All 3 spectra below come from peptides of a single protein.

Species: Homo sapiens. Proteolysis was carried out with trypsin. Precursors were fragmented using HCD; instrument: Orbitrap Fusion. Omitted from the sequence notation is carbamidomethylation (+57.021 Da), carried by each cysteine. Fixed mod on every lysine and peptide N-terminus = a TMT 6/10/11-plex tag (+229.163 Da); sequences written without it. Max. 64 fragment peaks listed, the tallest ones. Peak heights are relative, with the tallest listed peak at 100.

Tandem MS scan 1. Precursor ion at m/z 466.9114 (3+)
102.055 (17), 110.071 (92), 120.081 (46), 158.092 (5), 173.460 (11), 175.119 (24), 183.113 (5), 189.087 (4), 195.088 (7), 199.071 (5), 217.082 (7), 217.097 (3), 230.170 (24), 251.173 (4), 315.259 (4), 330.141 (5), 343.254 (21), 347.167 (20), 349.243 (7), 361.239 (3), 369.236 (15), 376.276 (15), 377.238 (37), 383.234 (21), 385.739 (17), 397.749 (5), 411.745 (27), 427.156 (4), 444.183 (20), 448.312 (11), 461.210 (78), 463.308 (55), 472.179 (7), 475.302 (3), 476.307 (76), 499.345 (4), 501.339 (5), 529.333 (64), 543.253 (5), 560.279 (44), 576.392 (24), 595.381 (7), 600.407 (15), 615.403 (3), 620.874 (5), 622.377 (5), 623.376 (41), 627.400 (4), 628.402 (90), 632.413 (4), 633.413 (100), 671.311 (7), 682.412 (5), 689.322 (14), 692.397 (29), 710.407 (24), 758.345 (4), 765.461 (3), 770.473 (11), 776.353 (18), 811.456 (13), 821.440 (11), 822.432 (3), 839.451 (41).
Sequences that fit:
1. FVFSEVNGDR 99%
Peak identities:
461.210	y4
476.307	b2
120.081	imm. F
560.279	y5
623.376	b3
839.451	b5
377.238	b1
692.397	b4-H2O
710.407	b4
175.119	y1
230.170	tag ion
444.183	y4-NH3
347.167	y3
776.353	y7
102.055	imm. E
689.322	y6
811.456	a5
448.312	a2
821.440	b5-H2O
671.311	y6-H2O
217.082	internal SE
595.381	a3
349.243	a1
158.092	y1-NH3
682.412	a4
543.253	y5-NH3
199.071	internal SE-H2O
330.141	y3-NH3
189.087	internal SE-CO
758.345	y7-H2O
Probable second peptide in the scan: LWVHGLSK (3+, m/z 466.63): y1 376.276, y2 463.308, b2 529.333, y3 576.392, b3 628.402, y4 633.413, b4 765.461, y5 770.473

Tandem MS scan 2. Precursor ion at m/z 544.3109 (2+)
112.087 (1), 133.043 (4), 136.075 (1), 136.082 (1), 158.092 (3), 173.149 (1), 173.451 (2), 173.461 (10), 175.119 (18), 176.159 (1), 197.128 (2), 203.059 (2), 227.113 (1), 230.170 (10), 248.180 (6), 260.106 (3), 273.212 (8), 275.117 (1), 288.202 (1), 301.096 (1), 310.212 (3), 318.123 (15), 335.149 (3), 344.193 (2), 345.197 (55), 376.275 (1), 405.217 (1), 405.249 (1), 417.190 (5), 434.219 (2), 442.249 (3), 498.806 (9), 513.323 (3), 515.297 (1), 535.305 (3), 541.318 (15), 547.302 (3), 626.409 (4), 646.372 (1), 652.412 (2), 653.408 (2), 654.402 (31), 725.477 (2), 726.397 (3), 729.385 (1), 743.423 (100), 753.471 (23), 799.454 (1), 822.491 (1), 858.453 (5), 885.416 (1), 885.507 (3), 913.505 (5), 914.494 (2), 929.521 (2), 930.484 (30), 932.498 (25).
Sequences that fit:
1. DPVLVCR 99%
Peak identities:
743.423	y6
345.197	b1
654.402	b4
753.471	b5
175.119	y1
541.318	b3
318.123	y2-NH3
230.170	tag ion
913.505	b6
417.190	y3-NH3
133.043	imm. C(cam)
626.409	a4
158.092	y1-NH3
513.323	a3
726.397	y6-NH3
335.149	y2
885.507	a6
547.302	y4
310.212	internal PVL
535.305	parent-H2O(2+)
260.106	internal VC
442.249	b2
434.219	y3
725.477	a5
197.128	internal PV
646.372	y5
112.087	imm. R-NH3

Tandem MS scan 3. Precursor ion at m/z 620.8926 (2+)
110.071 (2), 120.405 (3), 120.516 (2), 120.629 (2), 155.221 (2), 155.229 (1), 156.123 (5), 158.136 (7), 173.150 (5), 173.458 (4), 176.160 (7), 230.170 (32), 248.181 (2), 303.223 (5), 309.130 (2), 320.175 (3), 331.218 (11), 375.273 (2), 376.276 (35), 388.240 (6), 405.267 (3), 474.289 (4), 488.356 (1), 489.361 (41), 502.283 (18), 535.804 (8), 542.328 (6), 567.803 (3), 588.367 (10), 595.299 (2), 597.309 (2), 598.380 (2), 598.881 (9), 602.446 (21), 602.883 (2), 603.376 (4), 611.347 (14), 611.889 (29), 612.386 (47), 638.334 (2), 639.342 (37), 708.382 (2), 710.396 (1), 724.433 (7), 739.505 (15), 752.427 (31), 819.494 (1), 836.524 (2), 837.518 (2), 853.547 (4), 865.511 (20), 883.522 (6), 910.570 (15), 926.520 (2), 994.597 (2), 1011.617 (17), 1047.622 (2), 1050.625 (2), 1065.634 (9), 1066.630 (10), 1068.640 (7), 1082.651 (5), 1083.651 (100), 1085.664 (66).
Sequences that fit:
1. TGNHILK 99%
Peak identities:
612.386	parent-NH3(2+)
489.361	y2
639.342	b4
376.276	y1
230.170	tag ion
752.427	b5
611.889	parent-H2O(2+)
602.446	y3
865.511	b6
502.283	b3
739.505	y4
910.570	y6
611.347	a4
331.218	b1
724.433	a5
388.240	b2
303.223	a1
853.547	y5
474.289	a3
320.175	b4(2+)
309.130	internal GNH
110.071	imm. H
837.518	a6
836.524	y5-NH3

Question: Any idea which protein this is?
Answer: Protein-glutamine gamma-glutamyltransferase 4 (TGM4, P49221).

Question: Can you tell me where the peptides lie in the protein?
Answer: TGNHILK (122-128), DPVLVCR (208-214), FVFSEVNGDR (384-393).

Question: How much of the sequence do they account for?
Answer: 4% of the sequence (24 out of 684 residues).